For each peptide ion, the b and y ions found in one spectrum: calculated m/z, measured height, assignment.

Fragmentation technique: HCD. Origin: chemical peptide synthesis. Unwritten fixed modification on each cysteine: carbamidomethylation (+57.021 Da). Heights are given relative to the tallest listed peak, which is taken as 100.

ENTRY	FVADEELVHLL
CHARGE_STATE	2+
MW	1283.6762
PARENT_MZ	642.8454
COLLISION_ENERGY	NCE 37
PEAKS
  132.102,4% (y1)
  245.186,10% (y2)
  247.144,66% (b2)
  318.181,4% (b3)
  382.245,100% (y3)
  433.208,3% (b4)
  481.313,18% (y4)
  594.397,8% (y5)
  723.440,6% (y6)
  804.377,3% (b7)
  852.483,8% (y7)
  967.509,11% (y8)
  1038.547,34% (y9)

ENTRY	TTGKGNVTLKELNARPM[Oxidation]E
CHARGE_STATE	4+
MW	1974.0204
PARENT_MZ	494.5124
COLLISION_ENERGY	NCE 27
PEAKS
  148.060,8% (y1)
  203.103,18% (b2)
  280.145,1% (b6++)
  295.096,1% (y2)
  310.147,1% (y5++)
  329.680,2% (b7++)
  367.169,1% (y6++)
  377.212,1% (b11+++)
  380.203,2% (b8++)
  388.219,1% (b4)
  392.149,12% (y3)
  414.907,1% (b12+++)
  423.711,1% (y7++)
  436.745,1% (b9++)
  439.899,1% (y11+++)
  472.922,1% (y12+++)
  500.793,1% (b10++)
  528.634,12% (b15+++)
  548.250,6% (y4)
  552.279,9% (y9++)
  559.283,10% (b6)
  560.985,1% (b16+++)
  565.314,4% (b11++)
  572.642,5% (y15+++)
  591.649,100% (y16+++)
  608.821,18% (y10++)
  609.996,17% (b17+++)
  621.856,3% (b12++)
  625.332,81% (y17+++)
  658.352,5% (b7)
  659.345,30% (y11++)
  678.878,1% (b13++)
  708.879,3% (y12++)
  733.330,8% (y6)
  759.400,1% (b8)
  765.901,1% (y13++)
  794.412,11% (y14++)
  846.414,4% (y7)
  872.484,1% (b9)
  975.456,5% (y8)
  1103.551,1% (y9)

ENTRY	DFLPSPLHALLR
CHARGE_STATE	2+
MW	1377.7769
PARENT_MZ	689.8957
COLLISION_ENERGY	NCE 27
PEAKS
  175.119,2% (y1)
  263.103,58% (b2)
  288.203,1% (y2)
  361.737,1% (y6++)
  376.187,12% (b3)
  401.287,1% (y3)
  410.264,18% (y7++)
  453.780,4% (y8++)
  472.324,3% (y4)
  473.239,1% (b4)
  502.306,100% (y9++)
  558.848,21% (y10++)
  560.271,1% (b5)
  609.383,4% (y5)
  632.382,3% (y11++)
  657.324,1% (b6)
  722.467,1% (y6)
  770.408,1% (b7)
  819.520,12% (y7)
  906.552,6% (y8)
  978.504,1% (b9)
  1003.605,60% (y9)
  1091.588,1% (b10)
  1116.689,2% (y10)
  1204.672,1% (b11)